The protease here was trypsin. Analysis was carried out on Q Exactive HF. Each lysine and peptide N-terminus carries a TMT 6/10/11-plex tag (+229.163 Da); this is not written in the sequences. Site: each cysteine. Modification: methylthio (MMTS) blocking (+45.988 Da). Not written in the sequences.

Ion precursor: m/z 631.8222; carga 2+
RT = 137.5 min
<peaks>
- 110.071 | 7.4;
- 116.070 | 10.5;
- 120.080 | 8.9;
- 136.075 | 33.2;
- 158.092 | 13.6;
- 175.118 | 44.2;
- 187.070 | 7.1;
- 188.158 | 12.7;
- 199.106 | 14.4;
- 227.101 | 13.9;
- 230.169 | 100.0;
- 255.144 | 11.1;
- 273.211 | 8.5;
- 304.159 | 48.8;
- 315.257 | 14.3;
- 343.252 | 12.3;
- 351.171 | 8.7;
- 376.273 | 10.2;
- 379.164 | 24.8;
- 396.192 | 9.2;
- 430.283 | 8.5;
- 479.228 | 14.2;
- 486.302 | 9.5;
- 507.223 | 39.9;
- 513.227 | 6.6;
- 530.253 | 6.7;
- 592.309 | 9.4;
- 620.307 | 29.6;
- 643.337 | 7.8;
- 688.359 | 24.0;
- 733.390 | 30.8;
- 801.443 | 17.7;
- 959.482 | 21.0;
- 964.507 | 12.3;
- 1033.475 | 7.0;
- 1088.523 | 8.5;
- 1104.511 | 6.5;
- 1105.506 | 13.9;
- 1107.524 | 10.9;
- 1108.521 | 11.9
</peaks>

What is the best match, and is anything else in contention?
CQILPEER
Posterior probability: 99%
Alternative assignments: none

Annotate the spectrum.
158.09 (y1-NH3) | 175.12 (y1) | 199.11 (PE-CO internal) | 227.10 (PE internal) | 230.17 (cleaved tag) | 304.16 (y2) | 351.17 (a1) | 379.16 (b1) | 479.23 (a2) | 507.22 (b2) | 513.23 (y4-NH3) | 530.25 (y4) | 592.31 (a3) | 620.31 (b3) | 643.34 (y5) | 733.39 (b4) | 959.48 (b6) | 1088.52 (b7)

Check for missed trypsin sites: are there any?
None were missed.

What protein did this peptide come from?
Tubulin-specific chaperone E (Tbce, Q8CIV8, Mus musculus), residues 368 to 375; the same sequence is also encoded elsewhere (other genes: 2).